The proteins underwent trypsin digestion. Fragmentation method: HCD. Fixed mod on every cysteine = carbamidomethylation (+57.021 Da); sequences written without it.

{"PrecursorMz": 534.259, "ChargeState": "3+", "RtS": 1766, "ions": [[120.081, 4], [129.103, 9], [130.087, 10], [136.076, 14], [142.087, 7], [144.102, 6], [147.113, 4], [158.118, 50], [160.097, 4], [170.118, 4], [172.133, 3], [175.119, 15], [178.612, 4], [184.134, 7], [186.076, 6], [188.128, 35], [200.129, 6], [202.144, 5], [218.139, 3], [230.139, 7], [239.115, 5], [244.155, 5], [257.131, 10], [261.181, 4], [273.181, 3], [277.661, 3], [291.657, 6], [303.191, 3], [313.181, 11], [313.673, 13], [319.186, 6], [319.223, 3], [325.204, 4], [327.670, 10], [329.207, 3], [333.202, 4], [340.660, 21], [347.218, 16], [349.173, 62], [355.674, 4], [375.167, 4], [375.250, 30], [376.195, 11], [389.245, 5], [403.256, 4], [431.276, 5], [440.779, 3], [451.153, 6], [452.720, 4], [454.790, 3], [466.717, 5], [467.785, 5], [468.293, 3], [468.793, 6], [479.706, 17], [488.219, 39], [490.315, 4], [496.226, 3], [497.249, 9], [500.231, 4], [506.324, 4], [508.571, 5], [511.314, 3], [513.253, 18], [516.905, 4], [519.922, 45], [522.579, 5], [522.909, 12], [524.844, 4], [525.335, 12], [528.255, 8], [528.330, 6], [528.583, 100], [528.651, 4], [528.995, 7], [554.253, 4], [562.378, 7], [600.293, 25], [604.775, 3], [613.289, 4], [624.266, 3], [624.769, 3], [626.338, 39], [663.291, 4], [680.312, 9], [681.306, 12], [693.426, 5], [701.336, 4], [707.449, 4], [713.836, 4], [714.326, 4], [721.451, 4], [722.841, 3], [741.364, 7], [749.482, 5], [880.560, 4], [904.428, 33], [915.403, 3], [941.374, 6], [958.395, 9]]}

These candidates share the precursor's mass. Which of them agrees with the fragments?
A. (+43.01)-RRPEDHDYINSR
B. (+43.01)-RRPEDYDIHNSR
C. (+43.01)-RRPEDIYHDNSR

Choice B ((+43.01)-RRPEDYDIHNSR).

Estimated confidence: 99%
Peak identities:
imm Y: 136.076
y1: 175.119
b2(2+): 178.612
y4(2+): 257.131
b4(2+): 291.657
y5(2+): 313.673
b5-NH3(2+): 340.660
b5(2+): 349.173
y3: 376.195
y7(2+): 452.720
b7-NH3(2+): 479.706
b7(2+): 488.219
y4-NH3: 496.226
y4: 513.253
parent-H2O(3+): 528.255
parent-NH3(3+): 528.583
b9-NH3(2+): 604.775
b9(2+): 613.289
y5: 626.338
b5-NH3: 680.312
y11(2+): 701.336
b11(2+): 713.836
y6: 741.364
y7: 904.428
b7-NH3: 958.395